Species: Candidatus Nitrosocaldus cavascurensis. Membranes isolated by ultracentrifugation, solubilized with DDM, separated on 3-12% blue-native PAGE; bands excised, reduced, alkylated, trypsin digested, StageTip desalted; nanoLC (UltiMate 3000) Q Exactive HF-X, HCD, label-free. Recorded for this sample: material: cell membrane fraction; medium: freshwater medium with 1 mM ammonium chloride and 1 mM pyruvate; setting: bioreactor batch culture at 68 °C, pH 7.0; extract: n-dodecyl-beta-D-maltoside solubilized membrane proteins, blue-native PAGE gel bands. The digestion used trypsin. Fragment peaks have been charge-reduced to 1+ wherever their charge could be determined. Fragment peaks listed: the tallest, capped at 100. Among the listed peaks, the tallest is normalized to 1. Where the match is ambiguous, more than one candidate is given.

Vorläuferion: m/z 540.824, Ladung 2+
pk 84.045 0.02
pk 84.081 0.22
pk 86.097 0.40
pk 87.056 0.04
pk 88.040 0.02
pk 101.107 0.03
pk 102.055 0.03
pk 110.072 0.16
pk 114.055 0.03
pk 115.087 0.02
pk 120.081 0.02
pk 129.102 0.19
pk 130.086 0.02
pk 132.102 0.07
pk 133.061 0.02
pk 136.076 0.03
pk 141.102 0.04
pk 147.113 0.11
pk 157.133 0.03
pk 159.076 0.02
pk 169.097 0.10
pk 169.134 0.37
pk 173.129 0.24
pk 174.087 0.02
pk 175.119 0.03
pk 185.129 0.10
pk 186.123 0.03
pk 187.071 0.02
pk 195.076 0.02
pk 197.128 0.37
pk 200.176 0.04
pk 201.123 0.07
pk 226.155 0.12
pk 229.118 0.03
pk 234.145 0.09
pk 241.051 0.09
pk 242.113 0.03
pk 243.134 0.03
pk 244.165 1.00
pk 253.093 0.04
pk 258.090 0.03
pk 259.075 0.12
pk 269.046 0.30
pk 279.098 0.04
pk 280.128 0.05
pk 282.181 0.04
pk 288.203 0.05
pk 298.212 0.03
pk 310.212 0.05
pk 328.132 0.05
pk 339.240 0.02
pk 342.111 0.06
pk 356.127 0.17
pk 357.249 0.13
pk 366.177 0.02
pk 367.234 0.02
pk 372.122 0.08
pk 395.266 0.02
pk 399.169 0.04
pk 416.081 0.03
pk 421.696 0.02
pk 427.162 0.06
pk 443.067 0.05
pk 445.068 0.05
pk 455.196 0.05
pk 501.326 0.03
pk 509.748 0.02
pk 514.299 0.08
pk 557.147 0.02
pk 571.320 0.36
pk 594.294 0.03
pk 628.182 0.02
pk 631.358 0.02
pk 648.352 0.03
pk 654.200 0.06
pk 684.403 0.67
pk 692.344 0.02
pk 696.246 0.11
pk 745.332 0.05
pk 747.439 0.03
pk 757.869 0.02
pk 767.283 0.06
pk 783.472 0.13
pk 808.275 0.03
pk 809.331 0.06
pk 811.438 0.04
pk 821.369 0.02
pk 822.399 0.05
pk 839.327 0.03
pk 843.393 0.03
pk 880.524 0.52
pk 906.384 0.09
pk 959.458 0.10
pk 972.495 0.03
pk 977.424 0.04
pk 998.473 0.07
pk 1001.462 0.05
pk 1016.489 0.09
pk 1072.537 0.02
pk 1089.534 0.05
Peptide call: SIPVIGPELR (very strong, 99%)
Modifications: none
Backbone bonds with an ion: 7 of 9
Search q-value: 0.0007
Protein match: Putative cytochrome b/b6 (petB, A0A2K5AP22)
Taxon: Candidatus Nitrosocaldus
Termini: one end was not made by the enzyme
Stretches of unproven order: S1-I2, P7-E8
Peak annotations:
mz,ion
84.045,immonium E-H2O
86.097,immonium L/I
102.055,immonium E
173.129,a2
175.119,y1
201.123,b2
288.203,y2
310.212,int(IPV)
367.234,int(PVIG)
514.299,y4
571.320,y5
684.403,y6
783.472,y7
880.524,y8